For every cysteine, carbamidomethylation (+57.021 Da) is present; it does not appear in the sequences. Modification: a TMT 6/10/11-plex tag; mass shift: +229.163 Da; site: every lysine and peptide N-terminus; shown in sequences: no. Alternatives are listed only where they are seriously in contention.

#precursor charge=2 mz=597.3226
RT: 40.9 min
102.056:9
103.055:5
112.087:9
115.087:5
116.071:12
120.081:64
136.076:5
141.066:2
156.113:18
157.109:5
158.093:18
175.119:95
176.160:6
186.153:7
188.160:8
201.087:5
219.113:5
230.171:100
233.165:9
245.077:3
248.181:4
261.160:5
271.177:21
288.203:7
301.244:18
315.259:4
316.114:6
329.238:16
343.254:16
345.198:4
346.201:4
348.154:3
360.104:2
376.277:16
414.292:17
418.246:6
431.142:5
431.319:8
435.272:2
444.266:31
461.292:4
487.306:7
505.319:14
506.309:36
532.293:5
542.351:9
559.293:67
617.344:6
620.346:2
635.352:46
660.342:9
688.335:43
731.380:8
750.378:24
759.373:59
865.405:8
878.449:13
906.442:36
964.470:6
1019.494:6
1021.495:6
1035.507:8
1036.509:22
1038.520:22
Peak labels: 175.119 -> y1, 288.203 -> y2, 435.272 -> y3, 506.309 -> y4, 635.352 -> y5, 750.378 -> y6, 865.405 -> y7, 329.238 -> b1, 444.266 -> b2, 559.293 -> b3, 688.335 -> b4, 759.373 -> b5, 906.442 -> b6, 157.109 -> y1-H2O, 158.093 -> y1-NH3, 271.177 -> y2-NH3, 418.246 -> y3-NH3, 617.344 -> y5-H2O, 301.244 -> a1, 660.342 -> a4, 731.380 -> a5, 878.449 -> a6, 201.087 -> int EA, 219.113 -> int AF, 233.165 -> int FI-CO, 245.077 -> int DE, 261.160 -> int FI, 316.114 -> int DEA, 348.154 -> int EAF, 360.104 -> int DDE, 431.142 -> int DDEA, 102.056 -> imm E, 112.087 -> imm R-NH3, 120.081 -> imm F, 230.171 -> cleaved tag
Call: VDDEAFIR - 99%
Elemental formula: C50[13C]4H85N12[15N]O17
Calculated monoisotopic mass: 1192.6291 Da
Intensity explained: 76%
Backbone bonds with an ion: 7 of 7
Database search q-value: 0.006
Peptide ends: one end was not made by the enzyme
Order not shown by the fragments: none

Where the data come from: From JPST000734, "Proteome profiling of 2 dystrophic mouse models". Species: Mus musculus. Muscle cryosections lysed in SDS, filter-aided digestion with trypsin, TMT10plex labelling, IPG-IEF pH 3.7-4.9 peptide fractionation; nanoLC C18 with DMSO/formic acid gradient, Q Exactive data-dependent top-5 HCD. Sample conditions: strain: C57BL/6 background; material: tibialis anterior muscle; health: mixed: healthy and Duchenne muscular dystrophy models; multiplexed genotypes: wild type, mdx, mdx52 (3 mice each); fraction: IEF fraction 15. Protease for the digest: trypsin. Data were collected with HCD fragmentation on Q Exactive.